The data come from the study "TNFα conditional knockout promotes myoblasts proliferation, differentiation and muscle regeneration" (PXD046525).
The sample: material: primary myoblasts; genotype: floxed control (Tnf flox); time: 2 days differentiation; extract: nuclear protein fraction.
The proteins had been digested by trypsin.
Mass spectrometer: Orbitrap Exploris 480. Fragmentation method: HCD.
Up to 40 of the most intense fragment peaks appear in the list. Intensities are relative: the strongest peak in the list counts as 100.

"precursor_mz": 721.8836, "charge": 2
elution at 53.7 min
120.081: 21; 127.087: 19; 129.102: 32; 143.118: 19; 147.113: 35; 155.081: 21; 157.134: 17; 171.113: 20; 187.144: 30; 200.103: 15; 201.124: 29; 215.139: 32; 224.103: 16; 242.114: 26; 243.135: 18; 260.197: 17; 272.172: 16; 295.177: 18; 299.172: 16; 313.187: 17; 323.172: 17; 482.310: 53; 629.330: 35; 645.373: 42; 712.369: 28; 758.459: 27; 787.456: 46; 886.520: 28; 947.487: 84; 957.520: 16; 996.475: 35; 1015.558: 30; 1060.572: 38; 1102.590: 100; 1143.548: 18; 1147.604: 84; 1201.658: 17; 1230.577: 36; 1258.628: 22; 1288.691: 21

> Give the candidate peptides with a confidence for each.
GPSVSEQLYPLPR
Reliability: 0.99

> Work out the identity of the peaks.
m/z 127.087: a2
m/z 155.081: b2
m/z 224.103: b3-H2O
m/z 242.114: b3
m/z 272.172: y2
m/z 323.172: b4-H2O
m/z 482.310: y4
m/z 645.373: y5
m/z 758.459: y6
m/z 886.520: y7
m/z 1015.558: y8
m/z 1102.590: y9
m/z 1201.658: y10
m/z 1288.691: y11

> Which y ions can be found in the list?
y2, y4, y5, y6, y7, y8, y9, y10 and y11.